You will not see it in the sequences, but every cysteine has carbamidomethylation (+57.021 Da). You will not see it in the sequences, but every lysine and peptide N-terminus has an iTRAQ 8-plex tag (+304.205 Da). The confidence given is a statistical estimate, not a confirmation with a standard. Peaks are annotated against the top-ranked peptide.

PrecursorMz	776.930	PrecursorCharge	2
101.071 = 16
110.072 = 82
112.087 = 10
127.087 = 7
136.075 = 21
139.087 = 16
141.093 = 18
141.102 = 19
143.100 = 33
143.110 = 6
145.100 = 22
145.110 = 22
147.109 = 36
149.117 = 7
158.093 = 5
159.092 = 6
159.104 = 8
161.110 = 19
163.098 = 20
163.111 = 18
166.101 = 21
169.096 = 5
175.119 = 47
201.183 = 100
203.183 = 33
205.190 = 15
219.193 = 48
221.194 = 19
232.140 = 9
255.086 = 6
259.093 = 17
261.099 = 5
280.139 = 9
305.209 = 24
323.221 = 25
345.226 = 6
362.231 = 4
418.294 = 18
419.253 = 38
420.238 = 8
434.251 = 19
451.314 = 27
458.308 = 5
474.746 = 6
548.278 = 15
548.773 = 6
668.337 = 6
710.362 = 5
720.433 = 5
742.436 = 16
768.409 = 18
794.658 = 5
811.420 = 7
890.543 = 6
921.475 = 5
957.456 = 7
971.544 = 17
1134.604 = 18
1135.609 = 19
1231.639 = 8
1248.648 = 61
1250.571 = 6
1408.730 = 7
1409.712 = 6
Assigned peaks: imm(H) 110.072, imm(R-17) 112.087, imm(Y) 136.075, y1-17 158.093, y1 175.119, y2 232.140, y3 345.226, b1 419.253, y4 458.308, b6^2+ 474.746, b7^2+ 548.278, y6 742.436, precursor-17^2+ 768.409, b5 811.420, y9 971.544, y10 1134.604, y10 M+1 1135.609
Rank 1: NYGATHFIIGR (very strong)
Formula: C64[13C]7H109N20[15N]O18 | Calculated mass: 1551.8465 Da | Order taken from the database: G3-T5

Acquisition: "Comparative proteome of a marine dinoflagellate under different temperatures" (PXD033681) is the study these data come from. Sample species: Prorocentrum donghaiense. The study asks how temperature changes the proteome of the marine dinoflagellate Prorocentrum donghaiense. Cultures were acclimated semi-continuously at 19, 22, 25 and 28 °C, and two biological replicates per temperature were combined in one iTRAQ 8-plex set that was fractionated before LC-MS/MS. Experimental condition: material: cells; medium: K medium in filtered seawater (30 psu); itraq mix: 19, 22, 25 and 28 °C, two biological replicates each. Proteins were subjected to digestion with trypsin. The peptide ions were fragmented by HCD; the mass spectrometer was Q Exactive.